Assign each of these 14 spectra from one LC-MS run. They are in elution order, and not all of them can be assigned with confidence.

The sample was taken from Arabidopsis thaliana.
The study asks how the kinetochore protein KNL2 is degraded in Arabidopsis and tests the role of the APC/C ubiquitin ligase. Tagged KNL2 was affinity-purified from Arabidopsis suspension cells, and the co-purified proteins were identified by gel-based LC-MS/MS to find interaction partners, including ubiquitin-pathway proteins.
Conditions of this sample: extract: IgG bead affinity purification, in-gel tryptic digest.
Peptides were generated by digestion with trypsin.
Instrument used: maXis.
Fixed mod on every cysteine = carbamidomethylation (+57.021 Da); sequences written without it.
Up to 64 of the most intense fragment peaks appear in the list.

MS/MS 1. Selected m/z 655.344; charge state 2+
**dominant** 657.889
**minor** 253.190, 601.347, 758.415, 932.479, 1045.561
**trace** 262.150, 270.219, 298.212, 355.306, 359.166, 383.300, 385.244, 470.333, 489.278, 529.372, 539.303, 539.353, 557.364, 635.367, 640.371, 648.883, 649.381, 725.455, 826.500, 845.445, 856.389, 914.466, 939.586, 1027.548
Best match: LIQVSDDGHGIR
Estimated confidence: 60%
Competing matches: something else (40%)
Peak assignments:
539.303	y5
856.389	y8

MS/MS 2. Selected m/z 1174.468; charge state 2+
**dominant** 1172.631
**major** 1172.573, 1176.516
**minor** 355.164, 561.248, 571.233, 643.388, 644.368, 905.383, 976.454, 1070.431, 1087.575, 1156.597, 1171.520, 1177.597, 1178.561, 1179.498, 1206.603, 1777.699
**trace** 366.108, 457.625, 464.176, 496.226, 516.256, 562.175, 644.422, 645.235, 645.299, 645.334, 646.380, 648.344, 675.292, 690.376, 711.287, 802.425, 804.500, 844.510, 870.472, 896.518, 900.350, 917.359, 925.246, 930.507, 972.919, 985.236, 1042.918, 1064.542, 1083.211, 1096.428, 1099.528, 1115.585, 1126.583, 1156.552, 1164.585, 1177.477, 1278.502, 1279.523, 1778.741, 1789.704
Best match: SEPEQPASDEPM[+15.9949]ETENPAEGST
Estimated confidence: 60%
Competing matches: something else (40%)
Peak assignments:
561.248	y6
571.233	b5
675.292	y7
905.383	y9
1070.431	b10
1278.502	y12
1777.699	y17

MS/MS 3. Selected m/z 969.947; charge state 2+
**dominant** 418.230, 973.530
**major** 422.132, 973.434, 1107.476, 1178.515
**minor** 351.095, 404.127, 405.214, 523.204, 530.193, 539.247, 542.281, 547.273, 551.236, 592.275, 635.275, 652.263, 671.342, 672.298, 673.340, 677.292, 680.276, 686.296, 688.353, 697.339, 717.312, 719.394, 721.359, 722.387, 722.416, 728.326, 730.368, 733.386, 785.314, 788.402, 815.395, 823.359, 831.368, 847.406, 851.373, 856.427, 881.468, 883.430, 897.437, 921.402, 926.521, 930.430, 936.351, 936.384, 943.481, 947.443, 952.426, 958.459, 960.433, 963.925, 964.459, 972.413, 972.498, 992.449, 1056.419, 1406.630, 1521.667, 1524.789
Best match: YLQQDLADSASEAEPSSK
Estimated confidence: 90%
Competing matches: n/a
Peak assignments:
405.214	b3
418.230	y4
547.273	y5
815.395	b7-NH3
823.359	y16-NH3^2
930.430	b8-NH3
947.443	b8
992.449	y10
1107.476	y11
1178.515	y12
1406.630	y14
1521.667	b14

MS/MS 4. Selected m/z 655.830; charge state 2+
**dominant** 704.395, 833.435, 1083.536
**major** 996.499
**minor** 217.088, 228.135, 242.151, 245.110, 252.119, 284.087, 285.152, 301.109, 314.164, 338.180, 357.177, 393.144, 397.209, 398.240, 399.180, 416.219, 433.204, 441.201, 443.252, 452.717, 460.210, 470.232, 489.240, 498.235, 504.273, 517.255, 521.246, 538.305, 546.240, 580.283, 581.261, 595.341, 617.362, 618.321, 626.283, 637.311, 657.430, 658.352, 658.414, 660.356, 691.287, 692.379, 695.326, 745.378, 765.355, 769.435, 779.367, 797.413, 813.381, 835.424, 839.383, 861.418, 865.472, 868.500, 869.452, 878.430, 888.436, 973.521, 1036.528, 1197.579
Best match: LNSYESLELSR
Estimated confidence: 99%
Competing matches: n/a
Peak assignments:
228.135	b2
443.252	internal SLEL
504.273	y4
617.362	y5
704.395	y6
833.435	y7
996.499	y8
1083.536	y9
1197.579	y10

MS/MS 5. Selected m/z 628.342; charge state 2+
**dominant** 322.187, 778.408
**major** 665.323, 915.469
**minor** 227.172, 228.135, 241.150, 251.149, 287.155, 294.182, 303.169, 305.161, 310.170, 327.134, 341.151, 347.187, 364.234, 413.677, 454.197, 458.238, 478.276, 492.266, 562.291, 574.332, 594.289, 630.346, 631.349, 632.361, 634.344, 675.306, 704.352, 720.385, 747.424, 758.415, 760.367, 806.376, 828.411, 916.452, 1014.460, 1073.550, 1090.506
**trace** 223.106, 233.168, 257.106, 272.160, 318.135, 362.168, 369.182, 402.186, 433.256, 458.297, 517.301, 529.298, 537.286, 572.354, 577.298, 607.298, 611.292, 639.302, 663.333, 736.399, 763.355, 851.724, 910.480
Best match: LNLHLVEDFR
Estimated confidence: 98%
Competing matches: n/a
Peak assignments:
228.135	b2
305.161	y2-NH3
322.187	y2
364.234	internal LHL
458.238	y7^2
478.276	b4
574.332	b5-NH3
665.323	y5
778.408	y6
915.469	y7

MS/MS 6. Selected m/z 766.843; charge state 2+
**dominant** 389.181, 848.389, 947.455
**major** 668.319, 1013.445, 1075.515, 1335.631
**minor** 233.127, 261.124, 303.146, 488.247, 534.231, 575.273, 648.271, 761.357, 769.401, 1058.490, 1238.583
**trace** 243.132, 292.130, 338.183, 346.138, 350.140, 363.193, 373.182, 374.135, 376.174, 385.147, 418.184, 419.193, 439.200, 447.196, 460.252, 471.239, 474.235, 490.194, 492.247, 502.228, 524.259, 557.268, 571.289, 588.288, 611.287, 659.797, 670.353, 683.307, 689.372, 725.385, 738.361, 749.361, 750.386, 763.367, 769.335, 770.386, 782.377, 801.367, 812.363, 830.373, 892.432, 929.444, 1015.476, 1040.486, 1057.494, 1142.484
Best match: FGSVEPDNYWYR
Estimated confidence: 90%
Competing matches: n/a
Peak assignments:
292.130	b3
338.183	y2
373.182	b4-H2O
502.228	b5-H2O
524.259	y3
801.367	y5
1013.445	y7
1142.484	y8

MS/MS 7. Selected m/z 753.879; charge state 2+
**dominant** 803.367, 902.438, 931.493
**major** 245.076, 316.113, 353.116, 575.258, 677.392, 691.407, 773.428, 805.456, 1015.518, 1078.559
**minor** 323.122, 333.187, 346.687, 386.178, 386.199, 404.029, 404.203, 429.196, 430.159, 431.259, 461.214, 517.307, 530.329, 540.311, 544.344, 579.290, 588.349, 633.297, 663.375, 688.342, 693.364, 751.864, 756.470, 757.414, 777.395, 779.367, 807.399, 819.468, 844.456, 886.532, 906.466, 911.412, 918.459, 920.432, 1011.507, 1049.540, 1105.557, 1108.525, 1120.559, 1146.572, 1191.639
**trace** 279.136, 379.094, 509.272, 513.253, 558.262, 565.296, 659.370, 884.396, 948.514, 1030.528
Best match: DEALFSANAAALASR
Estimated confidence: 99%
Competing matches: n/a
Peak assignments:
245.076	b2
316.113	b3
333.187	y3
429.196	b4
517.307	y5
588.349	y6
773.428	y8
844.456	y9
931.493	y10
1078.559	y11
1191.639	y12

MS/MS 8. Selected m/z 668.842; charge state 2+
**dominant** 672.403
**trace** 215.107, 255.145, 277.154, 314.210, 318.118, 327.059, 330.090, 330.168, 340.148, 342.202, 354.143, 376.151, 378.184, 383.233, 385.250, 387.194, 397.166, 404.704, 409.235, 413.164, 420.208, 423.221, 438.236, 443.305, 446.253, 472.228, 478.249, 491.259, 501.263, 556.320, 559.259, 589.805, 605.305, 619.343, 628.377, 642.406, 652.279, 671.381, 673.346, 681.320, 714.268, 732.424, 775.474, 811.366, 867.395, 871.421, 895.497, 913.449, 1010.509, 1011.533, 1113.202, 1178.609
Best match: SAPADYLPVFEK
Estimated confidence: 90%
Competing matches: n/a
Peak assignments:
423.221	y3
589.805	y10^2
619.343	y5
732.424	y6
895.497	y7
1010.509	y8
1178.609	y10

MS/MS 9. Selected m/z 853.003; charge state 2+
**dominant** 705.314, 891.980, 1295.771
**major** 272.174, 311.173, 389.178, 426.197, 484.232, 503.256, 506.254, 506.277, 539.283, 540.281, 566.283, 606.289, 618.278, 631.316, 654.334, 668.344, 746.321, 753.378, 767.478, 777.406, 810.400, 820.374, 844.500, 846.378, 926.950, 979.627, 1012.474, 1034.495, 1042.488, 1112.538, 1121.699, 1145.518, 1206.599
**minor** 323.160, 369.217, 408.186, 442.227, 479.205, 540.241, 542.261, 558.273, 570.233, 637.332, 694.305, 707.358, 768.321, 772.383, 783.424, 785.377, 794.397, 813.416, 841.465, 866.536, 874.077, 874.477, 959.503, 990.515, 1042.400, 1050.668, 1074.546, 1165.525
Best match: NPVVSSAALVSGLHLLK
Estimated confidence: 90%
Competing matches: n/a
Peak assignments:
311.173	b3
566.283	b6-H2O
637.332	b7-H2O
767.478	y7
844.500	prec-NH3^2
866.536	y8
979.627	y9
1050.668	y10
1121.699	y11
1295.771	y13

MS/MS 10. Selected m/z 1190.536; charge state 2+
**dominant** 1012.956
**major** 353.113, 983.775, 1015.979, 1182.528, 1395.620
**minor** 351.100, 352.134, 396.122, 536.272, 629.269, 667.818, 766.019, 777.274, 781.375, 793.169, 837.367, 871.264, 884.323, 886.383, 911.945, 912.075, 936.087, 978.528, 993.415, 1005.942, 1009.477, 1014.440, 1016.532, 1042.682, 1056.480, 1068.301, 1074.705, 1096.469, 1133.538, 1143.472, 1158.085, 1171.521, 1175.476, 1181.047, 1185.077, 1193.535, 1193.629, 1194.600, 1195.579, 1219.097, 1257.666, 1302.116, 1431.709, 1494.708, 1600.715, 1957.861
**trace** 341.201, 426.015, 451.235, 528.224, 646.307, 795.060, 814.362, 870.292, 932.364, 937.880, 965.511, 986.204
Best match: VDIDQADEVAEADEVSSALM[+15.9949]EK
Estimated confidence: 90%
Competing matches: n/a
Peak assignments:
536.272	y4
781.375	y7
886.383	b8
1009.477	y9
1056.480	b10
1395.620	y13
1494.708	y14
1957.861	b19

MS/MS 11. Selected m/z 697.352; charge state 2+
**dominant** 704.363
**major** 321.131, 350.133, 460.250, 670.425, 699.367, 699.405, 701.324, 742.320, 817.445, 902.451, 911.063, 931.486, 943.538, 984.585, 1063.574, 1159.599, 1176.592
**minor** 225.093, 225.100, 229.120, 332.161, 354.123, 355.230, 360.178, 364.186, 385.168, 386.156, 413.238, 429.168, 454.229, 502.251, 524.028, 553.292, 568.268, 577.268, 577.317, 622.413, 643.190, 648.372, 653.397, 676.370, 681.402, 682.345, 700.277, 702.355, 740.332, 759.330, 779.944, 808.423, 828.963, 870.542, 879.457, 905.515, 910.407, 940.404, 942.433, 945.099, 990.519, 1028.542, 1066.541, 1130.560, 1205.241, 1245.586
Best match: SFDINLPSEMIK
Estimated confidence: 90%
Competing matches: n/a
Peak assignments:
350.133	b3
704.363	y6
817.445	y7
931.486	y8
1159.599	y10

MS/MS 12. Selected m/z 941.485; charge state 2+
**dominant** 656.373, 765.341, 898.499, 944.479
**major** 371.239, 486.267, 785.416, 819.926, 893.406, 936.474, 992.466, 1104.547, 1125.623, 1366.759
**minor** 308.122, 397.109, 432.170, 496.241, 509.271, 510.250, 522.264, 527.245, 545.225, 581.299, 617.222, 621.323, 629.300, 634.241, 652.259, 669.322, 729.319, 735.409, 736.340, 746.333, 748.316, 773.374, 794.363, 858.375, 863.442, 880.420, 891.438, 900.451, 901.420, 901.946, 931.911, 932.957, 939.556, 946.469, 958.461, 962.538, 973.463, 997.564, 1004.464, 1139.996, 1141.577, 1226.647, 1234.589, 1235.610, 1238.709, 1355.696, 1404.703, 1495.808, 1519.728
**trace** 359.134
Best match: GVSPSVETYNILIGGYGR
Estimated confidence: 90%
Competing matches: n/a
Peak assignments:
509.271	b6-H2O
735.409	y7
819.926	y15^2
863.442	y16^2
962.538	y9
1226.647	y11
1355.696	y12

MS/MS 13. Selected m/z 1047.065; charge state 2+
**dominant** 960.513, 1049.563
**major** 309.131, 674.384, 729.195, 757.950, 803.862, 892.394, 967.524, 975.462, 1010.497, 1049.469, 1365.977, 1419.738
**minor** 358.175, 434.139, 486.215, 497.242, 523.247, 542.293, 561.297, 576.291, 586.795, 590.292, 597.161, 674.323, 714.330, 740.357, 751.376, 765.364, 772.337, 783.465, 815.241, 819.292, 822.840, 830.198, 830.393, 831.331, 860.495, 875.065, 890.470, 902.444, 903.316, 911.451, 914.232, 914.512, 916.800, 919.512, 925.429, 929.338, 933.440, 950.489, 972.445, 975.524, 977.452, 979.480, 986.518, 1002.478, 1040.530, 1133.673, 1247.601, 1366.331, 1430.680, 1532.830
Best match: FQSVVITSGTLSPIDLYPR
Estimated confidence: 60%
Competing matches: something else (40%)
Peak assignments:
561.297	b5
674.384	b6
902.444	b9-NH3
960.513	y8
1419.738	y13
1532.830	y14

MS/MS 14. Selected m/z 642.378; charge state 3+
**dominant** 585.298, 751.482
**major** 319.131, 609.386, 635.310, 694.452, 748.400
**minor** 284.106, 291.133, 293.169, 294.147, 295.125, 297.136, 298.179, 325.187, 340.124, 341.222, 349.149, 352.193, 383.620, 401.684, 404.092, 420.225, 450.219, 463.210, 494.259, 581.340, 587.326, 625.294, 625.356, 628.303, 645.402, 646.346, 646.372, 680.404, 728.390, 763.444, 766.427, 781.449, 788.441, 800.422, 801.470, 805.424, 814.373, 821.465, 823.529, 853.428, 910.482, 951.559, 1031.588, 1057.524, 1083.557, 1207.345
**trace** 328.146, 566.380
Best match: IRPDVVTLGILINTLCK
Estimated confidence: 99%
Competing matches: n/a
Peak assignments:
420.225	y3
581.340	b5
625.356	internal PDVVTL
635.310	y5
680.404	b6
748.400	y6
763.444	b7-H2O
781.449	b7
801.470	b15-NH3^2
951.559	b9
1031.588	y9